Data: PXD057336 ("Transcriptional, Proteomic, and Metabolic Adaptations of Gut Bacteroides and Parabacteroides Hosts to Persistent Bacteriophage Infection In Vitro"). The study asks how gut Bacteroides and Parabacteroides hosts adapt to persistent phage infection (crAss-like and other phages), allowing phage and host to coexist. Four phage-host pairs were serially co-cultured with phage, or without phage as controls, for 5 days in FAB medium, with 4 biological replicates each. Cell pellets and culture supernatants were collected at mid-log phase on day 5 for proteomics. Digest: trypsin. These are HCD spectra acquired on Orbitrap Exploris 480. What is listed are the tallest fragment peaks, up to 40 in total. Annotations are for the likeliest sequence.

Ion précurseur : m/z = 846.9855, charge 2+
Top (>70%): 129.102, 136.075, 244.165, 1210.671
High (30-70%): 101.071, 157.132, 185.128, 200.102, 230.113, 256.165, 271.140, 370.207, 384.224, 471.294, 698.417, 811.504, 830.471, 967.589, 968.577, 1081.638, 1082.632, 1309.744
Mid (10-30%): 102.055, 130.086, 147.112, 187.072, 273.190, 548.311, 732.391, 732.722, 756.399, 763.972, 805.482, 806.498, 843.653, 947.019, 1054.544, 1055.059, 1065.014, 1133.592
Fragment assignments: 147.112 -> y1 | 244.165 -> y2 | 471.294 -> y4 | 698.417 -> y6 | 811.504 -> y7 | 967.589 -> y9 | 1081.638 -> y10 | 1210.671 -> y11 | 1309.744 -> y12 | 185.128 -> b2 | 256.165 -> b3 | 384.224 -> b4 | 129.102 -> y1-H2O | 130.086 -> y1-NH3 | 157.132 -> a2 | 200.102 -> internal-AQ | 271.140 -> internal-AAQ | 370.207 -> internal-AAQV | 101.071 -> imm Q | 102.055 -> imm E
Possible sequences: {"IAAQVENGVLNINLPK": 0.99}
PTMs: none
Formula: C75H129N21O23
Precursor mass error: -0.3 ppm
Explained intensity: 59%
Bonds covered: 11 of 15
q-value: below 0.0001
Measured neutral mass: 1691.956 Da
Order not shown by the fragments: I1-A2, G8-V9, N11-I12, N13-L14